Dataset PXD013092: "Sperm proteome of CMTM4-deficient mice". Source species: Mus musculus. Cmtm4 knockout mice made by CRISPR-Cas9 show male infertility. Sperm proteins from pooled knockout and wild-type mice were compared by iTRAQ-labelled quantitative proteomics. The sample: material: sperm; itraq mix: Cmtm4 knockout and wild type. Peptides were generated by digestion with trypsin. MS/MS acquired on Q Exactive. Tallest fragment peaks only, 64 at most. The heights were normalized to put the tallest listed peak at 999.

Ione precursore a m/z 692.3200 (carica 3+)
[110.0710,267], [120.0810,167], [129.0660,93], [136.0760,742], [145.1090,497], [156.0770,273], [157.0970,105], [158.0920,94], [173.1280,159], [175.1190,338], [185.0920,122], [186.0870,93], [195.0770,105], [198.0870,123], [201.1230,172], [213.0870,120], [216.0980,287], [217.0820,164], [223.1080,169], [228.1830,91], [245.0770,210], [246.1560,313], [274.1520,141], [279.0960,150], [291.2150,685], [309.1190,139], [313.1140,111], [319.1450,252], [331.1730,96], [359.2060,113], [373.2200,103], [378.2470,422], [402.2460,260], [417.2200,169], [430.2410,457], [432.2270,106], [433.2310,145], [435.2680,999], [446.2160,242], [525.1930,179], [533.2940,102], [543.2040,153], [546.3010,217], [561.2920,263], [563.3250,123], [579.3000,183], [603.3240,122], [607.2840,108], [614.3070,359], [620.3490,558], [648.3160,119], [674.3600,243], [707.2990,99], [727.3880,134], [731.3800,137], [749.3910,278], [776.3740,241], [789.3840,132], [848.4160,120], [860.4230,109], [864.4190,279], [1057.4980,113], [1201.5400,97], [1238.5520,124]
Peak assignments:
291.2150 → y1+ +K[iTRAQ4plex]
378.2470 → y2+ +S
435.2680 → y3+ +G
563.3250 → y4+ +Q
620.3490 → y5+ +G
749.3910 → y6+ +E
864.4190 → y7+ +D
1201.5400 → y10+ +SSY
546.3010 → y4-NH3+
603.3240 → y5-NH3+
731.3800 → y6-H2O+
213.0870 → b2-H2O+
543.2040 → b5-H2O+
136.0760 → Imm-Y
145.1090 → cleaved tag
Possible identities:
* [Acetyl]-STNTDLSLSSYDEGQGSK[iTRAQ4plex] (strong)
Mods: acetylation on the N-terminus and an iTRAQ 4-plex tag on K18; Mass error: -3.8 ppm; Matched intensity: 39%; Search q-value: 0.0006; Protein: HIG1 domain family member 1A, mitochondrial (Higd1a, Q9JLR9); Protein's organism: Mus musculus; Observed mass: 2073.938 Da